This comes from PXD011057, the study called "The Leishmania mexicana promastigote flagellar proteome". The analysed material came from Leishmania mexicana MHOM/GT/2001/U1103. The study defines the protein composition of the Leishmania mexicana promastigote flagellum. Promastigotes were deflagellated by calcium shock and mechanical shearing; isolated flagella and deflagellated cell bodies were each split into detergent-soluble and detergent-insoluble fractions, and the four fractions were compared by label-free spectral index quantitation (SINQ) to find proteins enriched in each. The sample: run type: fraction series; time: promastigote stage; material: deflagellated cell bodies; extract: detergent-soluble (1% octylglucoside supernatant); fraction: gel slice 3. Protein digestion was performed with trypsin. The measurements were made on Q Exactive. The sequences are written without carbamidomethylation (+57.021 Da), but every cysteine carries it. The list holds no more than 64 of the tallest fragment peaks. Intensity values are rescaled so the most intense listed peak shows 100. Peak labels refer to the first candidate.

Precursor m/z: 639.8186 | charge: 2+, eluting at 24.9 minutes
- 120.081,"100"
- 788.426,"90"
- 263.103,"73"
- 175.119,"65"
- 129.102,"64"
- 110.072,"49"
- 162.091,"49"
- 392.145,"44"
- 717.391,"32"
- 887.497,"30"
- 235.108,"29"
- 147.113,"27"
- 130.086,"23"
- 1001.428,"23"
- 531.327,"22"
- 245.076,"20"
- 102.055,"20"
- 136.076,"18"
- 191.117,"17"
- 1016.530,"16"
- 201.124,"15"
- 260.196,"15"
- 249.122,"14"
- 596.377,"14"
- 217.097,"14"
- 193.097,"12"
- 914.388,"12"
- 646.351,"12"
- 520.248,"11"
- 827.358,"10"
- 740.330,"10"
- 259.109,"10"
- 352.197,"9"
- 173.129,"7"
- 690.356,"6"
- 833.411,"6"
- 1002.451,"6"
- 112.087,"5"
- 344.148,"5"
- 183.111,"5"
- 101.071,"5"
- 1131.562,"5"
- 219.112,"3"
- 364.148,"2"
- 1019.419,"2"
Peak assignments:
102.055 imm. E
112.087 imm. R-NH3
120.081 imm. F
175.119 y1
235.108 a2
245.076 DE internal
263.103 b2
344.148 DEV internal
364.148 a3
392.145 b3
531.327 y4
646.351 y5
717.391 y6
788.426 y7
887.497 y8
1016.530 y9
1131.562 y10
ID: FDEVAADEVKR - 99%
Elemental formula: C55H87N15O20
Error: -2.0 ppm
Intensity explained: 55%
Cleavages seen: 8 of 10
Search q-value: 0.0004
Source protein: N-acetyltransferase subunit Nat1 (LMXM_36_1340, E9ASQ3)
Order not shown by the fragments: E8-K10